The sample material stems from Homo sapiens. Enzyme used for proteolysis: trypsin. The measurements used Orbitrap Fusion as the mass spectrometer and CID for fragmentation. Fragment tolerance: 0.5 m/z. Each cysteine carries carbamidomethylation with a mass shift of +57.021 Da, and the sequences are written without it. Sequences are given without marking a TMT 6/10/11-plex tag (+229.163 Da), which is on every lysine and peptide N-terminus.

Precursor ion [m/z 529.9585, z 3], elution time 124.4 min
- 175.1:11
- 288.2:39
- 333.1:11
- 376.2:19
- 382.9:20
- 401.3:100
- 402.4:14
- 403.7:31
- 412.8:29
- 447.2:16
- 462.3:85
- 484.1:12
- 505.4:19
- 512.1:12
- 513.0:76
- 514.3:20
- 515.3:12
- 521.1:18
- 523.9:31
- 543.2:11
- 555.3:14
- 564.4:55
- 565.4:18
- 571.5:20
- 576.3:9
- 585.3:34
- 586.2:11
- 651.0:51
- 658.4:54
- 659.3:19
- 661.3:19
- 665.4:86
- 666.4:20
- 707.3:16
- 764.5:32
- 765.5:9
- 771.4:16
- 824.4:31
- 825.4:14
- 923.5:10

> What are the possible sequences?
GASDTYVTYLIR - 0.99

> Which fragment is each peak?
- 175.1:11 [y1]
- 288.2:39 [y2]
- 333.1:11 [y5^2]
- 376.2:19 [?]
- 382.9:20 [y6^2]
- 401.3:100 [y3]
- 402.4:14 [y3 iso1]
- 403.7:31 [b6-H2O^2]
- 412.8:29 [b6^2]
- 447.2:16 [?]
- 462.3:85 [b7^2]
- 484.1:12 [?]
- 505.4:19 [?]
- 512.1:12 [?]
- 513.0:76 [b8^2]
- 514.3:20 [?]
- 515.3:12 [?]
- 521.1:18 [?]
- 523.9:31 [p-H2O^3]
- 543.2:11 [?]
- 555.3:14 [?]
- 564.4:55 [y4]
- 565.4:18 [y4 iso1]
- 571.5:20 [?]
- 576.3:9 [?]
- 585.3:34 [b9-H2O^2]
- 586.2:11 [?]
- 651.0:51 [b10^2]
- 658.4:54 [?]
- 659.3:19 [?]
- 661.3:19 [b5]
- 665.4:86 [y5]
- 666.4:20 [y5 iso1]
- 707.3:16 [b11^2]
- 764.5:32 [y6]
- 765.5:9 [y6 iso1]
- 771.4:16 [?]
- 824.4:31 [b6]
- 825.4:14 [b6 iso1]
- 923.5:10 [b7]

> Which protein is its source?
Receptor-type tyrosine-protein phosphatase eta (PTPRJ, Q12913), residues 877 to 888.

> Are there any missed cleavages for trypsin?
It has none.

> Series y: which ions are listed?
y1, y2, y3, y4, y5 and y6.